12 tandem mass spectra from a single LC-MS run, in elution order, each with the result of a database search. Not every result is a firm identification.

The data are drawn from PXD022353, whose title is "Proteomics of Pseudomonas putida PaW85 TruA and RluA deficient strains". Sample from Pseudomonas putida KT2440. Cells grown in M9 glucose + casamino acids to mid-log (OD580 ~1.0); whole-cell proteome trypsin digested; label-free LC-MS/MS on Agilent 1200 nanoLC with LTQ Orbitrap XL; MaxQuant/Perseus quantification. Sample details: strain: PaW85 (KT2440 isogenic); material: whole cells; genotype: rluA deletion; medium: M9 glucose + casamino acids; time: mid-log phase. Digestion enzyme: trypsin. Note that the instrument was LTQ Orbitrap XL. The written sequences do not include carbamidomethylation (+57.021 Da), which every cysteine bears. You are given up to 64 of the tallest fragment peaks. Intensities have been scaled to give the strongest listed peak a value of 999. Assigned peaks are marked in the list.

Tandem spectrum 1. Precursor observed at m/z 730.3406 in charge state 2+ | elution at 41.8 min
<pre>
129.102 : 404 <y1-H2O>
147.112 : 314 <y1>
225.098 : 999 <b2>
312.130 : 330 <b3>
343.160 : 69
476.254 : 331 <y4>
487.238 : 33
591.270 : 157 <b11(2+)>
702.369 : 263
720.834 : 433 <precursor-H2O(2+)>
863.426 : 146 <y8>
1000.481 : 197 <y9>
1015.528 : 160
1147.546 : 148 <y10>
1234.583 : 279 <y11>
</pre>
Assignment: SHSFHTGQTPTMK selected as M+1 (99%)
Calculated monoisotopic mass: 1457.6721 Da
Stretches of unproven order: S1-H2, T6-T9, P10-T11

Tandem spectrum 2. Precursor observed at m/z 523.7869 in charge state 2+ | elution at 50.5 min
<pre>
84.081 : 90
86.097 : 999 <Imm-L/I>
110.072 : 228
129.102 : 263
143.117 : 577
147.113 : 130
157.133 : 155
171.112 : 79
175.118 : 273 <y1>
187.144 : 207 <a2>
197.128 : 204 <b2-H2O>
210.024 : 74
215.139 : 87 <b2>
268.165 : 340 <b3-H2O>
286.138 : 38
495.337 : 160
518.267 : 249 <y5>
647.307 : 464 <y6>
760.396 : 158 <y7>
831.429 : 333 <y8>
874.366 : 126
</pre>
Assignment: LTAIEGNTAR selected as M+1 (99%)
Calculated monoisotopic mass: 1044.5564 Da
Stretches of unproven order: L1-T2, G6-A9

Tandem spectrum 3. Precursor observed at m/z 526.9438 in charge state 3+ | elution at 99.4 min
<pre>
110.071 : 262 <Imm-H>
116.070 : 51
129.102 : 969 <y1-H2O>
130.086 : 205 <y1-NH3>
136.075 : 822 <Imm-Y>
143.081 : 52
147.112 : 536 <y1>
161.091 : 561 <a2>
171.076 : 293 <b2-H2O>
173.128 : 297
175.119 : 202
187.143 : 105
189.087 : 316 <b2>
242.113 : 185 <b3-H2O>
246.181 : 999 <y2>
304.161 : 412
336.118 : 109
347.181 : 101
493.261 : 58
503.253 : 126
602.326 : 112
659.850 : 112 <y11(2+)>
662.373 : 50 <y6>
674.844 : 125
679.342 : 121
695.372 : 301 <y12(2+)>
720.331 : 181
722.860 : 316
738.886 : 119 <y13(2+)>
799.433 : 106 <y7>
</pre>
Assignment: TSAYDKLHSTLDVK selected as M+1 (90%); STAYDKLHSTLDVK selected as M+1 (10%)
Calculated monoisotopic mass: 1576.8097 Da
Stretches of unproven order: Y4-L7, S9-D12

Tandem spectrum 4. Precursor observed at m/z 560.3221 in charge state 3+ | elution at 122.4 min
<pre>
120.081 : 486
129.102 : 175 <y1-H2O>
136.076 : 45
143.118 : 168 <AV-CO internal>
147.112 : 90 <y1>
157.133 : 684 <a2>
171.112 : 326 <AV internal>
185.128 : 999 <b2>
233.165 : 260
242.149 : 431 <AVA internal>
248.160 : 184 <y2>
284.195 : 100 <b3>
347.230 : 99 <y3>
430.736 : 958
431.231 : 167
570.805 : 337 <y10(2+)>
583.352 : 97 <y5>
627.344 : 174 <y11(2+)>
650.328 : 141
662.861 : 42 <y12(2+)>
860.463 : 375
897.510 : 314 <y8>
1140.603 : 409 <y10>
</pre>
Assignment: IAVAALN[Deamidated]QSNIHVVTK (70%); IAVAALNQ[Deamidated]SNIHVVTK (25%)

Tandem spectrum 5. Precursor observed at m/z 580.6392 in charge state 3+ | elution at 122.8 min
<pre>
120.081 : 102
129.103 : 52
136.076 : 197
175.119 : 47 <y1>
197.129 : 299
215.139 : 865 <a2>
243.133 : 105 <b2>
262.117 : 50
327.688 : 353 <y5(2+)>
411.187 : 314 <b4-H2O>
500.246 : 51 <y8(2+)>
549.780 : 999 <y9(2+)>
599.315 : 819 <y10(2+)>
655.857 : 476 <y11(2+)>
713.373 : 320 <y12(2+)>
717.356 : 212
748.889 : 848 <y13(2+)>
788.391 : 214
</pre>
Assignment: EIADLVVETDERPPR selected as M+1 (95%)
Calculated monoisotopic mass: 1737.8897 Da
Stretches of unproven order: E1-I2, E8-D10, E11-P14

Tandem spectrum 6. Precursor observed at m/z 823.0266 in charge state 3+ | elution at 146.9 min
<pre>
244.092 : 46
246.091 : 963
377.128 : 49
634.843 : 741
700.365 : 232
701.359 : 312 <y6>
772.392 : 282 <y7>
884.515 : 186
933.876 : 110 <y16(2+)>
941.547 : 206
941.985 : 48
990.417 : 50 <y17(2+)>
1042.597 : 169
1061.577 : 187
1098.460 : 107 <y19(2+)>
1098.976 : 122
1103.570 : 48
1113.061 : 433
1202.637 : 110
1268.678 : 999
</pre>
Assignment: AAQDTLNEDFAGCWDAPGERDK selected as M+1 (60%)

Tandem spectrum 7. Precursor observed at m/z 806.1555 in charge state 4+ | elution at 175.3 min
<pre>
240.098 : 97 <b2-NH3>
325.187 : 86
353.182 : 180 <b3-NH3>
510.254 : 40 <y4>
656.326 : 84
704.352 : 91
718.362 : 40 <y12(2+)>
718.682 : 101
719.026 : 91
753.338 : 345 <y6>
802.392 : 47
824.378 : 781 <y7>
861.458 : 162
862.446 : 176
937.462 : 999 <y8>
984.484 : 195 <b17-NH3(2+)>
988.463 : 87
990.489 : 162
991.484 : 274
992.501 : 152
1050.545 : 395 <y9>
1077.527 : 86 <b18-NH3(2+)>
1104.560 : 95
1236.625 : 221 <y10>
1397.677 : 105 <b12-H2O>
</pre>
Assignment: QQIITADHDQHKEQIAQWLLANETFDK selected as M+1 (85%)
Calculated monoisotopic mass: 3219.5949 Da
Stretches of unproven order: Q1-I15, A16-Q17, N22-E23, T24-K27

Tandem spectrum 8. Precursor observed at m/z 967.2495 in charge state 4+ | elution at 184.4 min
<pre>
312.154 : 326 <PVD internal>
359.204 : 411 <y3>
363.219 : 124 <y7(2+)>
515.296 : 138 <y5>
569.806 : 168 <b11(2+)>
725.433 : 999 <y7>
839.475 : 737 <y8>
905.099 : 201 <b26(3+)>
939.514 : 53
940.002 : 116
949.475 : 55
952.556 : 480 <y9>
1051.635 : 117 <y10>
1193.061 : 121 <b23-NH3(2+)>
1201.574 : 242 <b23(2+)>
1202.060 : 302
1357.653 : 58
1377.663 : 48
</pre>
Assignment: HGNKGVVSVIM[Oxidation]PVEDMPHDANGTPVDVVLNPLGVPSR selected as M+3 (65%); HGNKGVVSVIM[Oxidation]PVEDMPHDAN[Deamidated]GTPVDVVLNPLGVPSR selected as M+2 (20%)

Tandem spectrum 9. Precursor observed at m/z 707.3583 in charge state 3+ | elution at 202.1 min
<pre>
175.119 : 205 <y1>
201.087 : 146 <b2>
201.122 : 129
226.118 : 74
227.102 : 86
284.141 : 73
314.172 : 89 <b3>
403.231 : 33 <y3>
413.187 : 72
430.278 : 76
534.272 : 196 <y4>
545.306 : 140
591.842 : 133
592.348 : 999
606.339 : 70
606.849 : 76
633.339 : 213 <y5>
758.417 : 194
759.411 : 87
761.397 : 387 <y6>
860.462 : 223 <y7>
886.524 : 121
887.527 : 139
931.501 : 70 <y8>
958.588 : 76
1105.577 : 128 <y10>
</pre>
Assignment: EALVSTPWESSAVQVMVER selected as M+2 (99%)
Calculated monoisotopic mass: 2117.0463 Da
Stretches of unproven order: E1-A2, V4-E9, V17-E18

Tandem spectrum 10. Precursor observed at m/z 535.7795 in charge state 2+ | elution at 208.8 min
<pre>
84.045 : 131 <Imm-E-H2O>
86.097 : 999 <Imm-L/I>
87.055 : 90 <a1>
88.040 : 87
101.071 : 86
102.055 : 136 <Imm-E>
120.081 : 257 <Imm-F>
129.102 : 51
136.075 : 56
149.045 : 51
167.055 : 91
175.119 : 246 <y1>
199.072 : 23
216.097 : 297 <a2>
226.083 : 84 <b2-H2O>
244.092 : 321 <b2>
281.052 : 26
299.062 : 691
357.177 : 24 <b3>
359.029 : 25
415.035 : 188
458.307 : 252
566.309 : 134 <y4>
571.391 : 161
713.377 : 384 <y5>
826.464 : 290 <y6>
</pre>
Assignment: NELFMFLR selected as M+1 (98%)
Calculated monoisotopic mass: 1068.5426 Da
Stretches of unproven order: N1-E2, M5-L7

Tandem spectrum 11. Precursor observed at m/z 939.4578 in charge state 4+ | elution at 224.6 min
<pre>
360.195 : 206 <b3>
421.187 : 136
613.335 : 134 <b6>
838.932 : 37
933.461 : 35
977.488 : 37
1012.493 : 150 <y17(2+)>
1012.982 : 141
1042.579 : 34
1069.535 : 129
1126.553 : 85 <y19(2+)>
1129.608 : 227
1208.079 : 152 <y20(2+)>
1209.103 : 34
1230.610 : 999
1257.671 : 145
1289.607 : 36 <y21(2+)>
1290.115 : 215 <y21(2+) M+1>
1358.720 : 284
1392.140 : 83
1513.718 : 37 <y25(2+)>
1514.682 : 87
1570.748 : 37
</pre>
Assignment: M[Oxidation]VIGPVIDEGFYYDIAYERPFTPEDMAAIEKR selected as M+3 (60%)

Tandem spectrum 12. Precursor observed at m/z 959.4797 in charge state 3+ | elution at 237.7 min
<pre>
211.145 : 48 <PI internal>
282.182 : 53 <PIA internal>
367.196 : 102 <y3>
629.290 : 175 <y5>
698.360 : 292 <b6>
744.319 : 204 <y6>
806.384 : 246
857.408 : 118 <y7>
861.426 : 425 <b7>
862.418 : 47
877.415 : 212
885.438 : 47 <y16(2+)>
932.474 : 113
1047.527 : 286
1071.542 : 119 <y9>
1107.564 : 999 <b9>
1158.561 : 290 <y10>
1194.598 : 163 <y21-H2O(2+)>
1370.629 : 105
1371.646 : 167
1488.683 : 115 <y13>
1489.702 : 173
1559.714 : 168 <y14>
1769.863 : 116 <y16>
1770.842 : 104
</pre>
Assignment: HYLGLNYVFPIASDQSLTLDFN[Deamidated]GYK (90%)
Calculated monoisotopic mass: 2875.4069 Da
Stretches of unproven order: H1-N6, V8-F9, P10-I11, S13-Q15, L17-T18, F21-N22, G23-K25